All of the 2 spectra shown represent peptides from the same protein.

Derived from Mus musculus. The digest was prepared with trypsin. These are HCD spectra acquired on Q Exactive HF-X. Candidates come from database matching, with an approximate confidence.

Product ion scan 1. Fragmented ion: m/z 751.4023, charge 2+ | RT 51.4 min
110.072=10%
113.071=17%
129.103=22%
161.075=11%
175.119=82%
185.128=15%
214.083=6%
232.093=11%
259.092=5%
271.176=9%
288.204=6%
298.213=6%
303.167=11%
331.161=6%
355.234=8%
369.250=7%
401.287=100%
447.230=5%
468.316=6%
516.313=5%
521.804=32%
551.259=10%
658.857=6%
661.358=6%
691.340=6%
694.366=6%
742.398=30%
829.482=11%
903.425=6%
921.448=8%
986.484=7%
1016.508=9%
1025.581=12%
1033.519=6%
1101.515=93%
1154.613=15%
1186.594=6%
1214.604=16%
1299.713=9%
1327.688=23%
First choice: SSGVEGRDVVDLIR (99%)
Marked peaks:
* 175.119 = y1
* 214.083 = b3-H2O
* 232.093 = b3
* 271.176 = y2-NH3
* 288.204 = y2
* 303.167 = a4
* 331.161 = b4
* 401.287 = y3
* 516.313 = y4
* 521.804 = y9²⁺
* 551.259 = b11²⁺
* 742.398 = parent-H2O²⁺
* 829.482 = y7
* 986.484 = b10
* 1025.581 = y9-NH3
* 1101.515 = b11
* 1154.613 = y10-NH3
* 1214.604 = b12
* 1327.688 = b13

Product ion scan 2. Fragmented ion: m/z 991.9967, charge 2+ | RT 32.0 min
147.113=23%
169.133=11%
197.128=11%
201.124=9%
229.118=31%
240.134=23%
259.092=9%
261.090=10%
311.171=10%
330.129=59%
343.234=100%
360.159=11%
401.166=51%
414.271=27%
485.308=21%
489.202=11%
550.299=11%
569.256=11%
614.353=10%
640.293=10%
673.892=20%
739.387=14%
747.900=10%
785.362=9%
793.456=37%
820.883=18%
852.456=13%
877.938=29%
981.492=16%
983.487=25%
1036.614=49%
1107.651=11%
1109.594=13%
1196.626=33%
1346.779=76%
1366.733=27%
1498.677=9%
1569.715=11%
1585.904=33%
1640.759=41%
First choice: VEMEQGLSKETHEAAPVK (99%)
Marked peaks:
* 147.113 = y1
* 169.133 = internal PV-CO
* 197.128 = internal PV
* 201.124 = a2
* 229.118 = b2
* 240.134 = internal AAP
* 261.090 = internal EM
* 343.234 = y3
* 360.159 = b3
* 414.271 = y4
* 485.308 = y5
* 489.202 = b4
* 614.353 = y6
* 739.387 = y14-NH3²⁺
* 747.900 = y14²⁺
* 785.362 = b14²⁺
* 820.883 = b15²⁺
* 852.456 = y8
* 877.938 = y16²⁺
* 981.492 = y9
* 983.487 = parent-NH3²⁺
* 1109.594 = y10
* 1196.626 = y11
* 1366.733 = y13
* 1498.677 = b13
* 1569.715 = b14
* 1640.759 = b15

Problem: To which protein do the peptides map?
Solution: Hexokinase-2 (Hk2, O08528).

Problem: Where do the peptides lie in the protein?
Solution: SSGVEGRDVVDLIR (177-190), VEMEQGLSKETHEAAPVK (493-510).

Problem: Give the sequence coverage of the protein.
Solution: Out of 917 residues, 32; that is 3%.